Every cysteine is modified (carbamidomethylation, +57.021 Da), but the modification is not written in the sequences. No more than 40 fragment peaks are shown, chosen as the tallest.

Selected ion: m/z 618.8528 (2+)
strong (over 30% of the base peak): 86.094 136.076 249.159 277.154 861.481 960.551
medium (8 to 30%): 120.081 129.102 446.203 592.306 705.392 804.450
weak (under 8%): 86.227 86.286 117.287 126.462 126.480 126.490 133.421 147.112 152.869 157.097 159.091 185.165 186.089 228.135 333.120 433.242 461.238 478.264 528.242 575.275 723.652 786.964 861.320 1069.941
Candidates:
- YLVGVLNW(diox)LK - fairly high
Modifications: dioxidation on W8 | Formula: C60H93N13O15 | Mass error: -0.3 ppm | Share of listed intensity explained: 91% | Cleavages seen: 7 of 9 | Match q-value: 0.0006 | Protein match: Rieske domain-containing protein (SMACR_07575, A0A8S8ZZE5) | Neutral mass: 1235.691 Da | Residues the ladder does not order: Y1-L2, W8-L9
Matched peaks:
249.159: a2
136.076: Imm-Y
861.481: y7
277.154: b2
960.551: y8
86.094: Imm-L/I
705.392: y5
592.306: y4
446.203: internal-LNW(diox)
129.102: y1-H2O
804.450: y6
461.238: y3-NH3
478.264: y3
333.120: internal-NW(diox)
575.275: y4-NH3
433.242: b4
147.112: y1
159.091: Imm-W
157.097: internal-VG
228.135: internal-LN

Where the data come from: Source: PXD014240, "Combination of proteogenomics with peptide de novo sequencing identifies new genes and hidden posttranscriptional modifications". Sample from Sordaria macrospora. Sample conditions: strain: R19027 (wild type); genotype: wild type; genome: PRJNA391581; material: mycelium; time: 7 days; medium: BMM liquid medium; method: trypsin digestion, pH 8. Digestion was done with trypsin.